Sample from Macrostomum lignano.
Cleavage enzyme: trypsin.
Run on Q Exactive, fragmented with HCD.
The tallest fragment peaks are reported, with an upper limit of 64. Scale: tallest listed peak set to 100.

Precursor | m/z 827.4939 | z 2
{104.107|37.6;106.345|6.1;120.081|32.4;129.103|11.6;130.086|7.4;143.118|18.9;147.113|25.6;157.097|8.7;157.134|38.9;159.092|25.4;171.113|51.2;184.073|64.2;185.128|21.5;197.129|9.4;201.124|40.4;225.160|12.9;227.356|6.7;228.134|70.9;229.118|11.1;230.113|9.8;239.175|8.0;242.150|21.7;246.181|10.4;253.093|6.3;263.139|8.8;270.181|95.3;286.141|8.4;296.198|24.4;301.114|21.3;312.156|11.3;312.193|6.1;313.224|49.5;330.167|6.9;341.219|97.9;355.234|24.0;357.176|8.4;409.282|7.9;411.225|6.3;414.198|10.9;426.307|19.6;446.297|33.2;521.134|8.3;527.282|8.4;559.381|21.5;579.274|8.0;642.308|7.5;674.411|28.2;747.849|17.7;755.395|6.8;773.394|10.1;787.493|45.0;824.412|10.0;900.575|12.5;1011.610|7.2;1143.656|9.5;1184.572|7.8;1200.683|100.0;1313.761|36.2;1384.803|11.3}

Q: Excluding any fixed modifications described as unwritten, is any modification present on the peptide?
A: Negative.

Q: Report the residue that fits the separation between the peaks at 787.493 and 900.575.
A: Gap 113.082: leucine or isoleucine (L/I), residue mass 113.084.

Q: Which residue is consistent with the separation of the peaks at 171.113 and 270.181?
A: The match is valine (V): gap 99.068, residue mass 99.068.

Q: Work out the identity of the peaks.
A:
y1-H2O: 129.103
y1-NH3: 130.086
a2: 143.118
y1: 147.113
int GV: 157.097
int AI-CO: 157.134
b2: 171.113
int AI: 185.128
int LS: 201.124
int GVA: 228.134
int LD: 229.118
int QI: 242.150
y2: 246.181
b3: 270.181
int IGD: 286.141
int GDQ: 301.114
a4: 313.224
b4: 341.219
int QIL: 355.234
int DQI: 357.176
int IGDQ: 414.198
y4: 446.297
y5: 559.381
y6: 674.411
y7: 787.493
y8: 900.575
y9-NH3: 1011.610
y10: 1143.656
y11: 1200.683
y12: 1313.761
y13: 1384.803

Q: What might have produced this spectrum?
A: IGVAIGDQILDLSLVK (99%)

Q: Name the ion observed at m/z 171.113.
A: m/z 171.113, ion b2, the first 2 residues (IG), charge 1+.

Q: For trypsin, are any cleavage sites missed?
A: No, none.